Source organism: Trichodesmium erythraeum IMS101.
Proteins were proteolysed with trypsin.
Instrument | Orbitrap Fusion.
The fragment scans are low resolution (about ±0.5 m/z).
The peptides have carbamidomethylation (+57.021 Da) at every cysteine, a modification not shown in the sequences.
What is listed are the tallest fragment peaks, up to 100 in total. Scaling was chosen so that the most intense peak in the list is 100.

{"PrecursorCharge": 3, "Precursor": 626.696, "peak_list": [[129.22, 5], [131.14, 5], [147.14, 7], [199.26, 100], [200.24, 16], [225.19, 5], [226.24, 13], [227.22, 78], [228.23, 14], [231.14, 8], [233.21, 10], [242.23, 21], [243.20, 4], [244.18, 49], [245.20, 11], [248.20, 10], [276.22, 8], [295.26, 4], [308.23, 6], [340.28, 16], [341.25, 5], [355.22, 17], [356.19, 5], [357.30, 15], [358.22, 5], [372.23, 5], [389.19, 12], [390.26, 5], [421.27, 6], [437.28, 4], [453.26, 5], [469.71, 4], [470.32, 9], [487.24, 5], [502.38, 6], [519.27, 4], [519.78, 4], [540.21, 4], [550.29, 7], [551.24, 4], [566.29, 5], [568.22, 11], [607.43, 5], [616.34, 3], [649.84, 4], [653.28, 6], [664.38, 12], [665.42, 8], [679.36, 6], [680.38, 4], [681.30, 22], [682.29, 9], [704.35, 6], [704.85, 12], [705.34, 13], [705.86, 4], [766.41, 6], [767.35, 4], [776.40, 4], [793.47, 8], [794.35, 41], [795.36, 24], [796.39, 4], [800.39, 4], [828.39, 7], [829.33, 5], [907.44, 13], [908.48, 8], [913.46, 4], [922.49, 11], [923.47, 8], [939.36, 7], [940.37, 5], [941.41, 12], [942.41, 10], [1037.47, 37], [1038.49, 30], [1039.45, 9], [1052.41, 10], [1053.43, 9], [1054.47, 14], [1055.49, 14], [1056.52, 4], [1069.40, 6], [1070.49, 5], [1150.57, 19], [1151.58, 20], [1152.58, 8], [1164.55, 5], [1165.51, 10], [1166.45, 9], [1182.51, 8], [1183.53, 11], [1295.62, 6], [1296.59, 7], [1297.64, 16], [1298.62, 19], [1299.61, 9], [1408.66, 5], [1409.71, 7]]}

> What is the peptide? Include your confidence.
LLLLQFIDEEGHLLPK (0.99)

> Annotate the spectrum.
  147.14 y1
  244.18 y2
  357.30 y3
  470.32 y4
  607.43 y5
  664.38 y6
  793.47 y7
  922.49 y8
  1037.47 y9
  519.27 y9²⁺
  1150.57 y10
  1297.64 y11
  227.22 b2
  340.28 b3
  1408.66 b12
  226.24 y2-H2O
  776.40 y7-NH3
  199.26 a2
  705.34 b12²⁺ or y12-NH3²⁺
  358.22 y3 13C
  923.47 y8 13C
  1038.49 y9 13C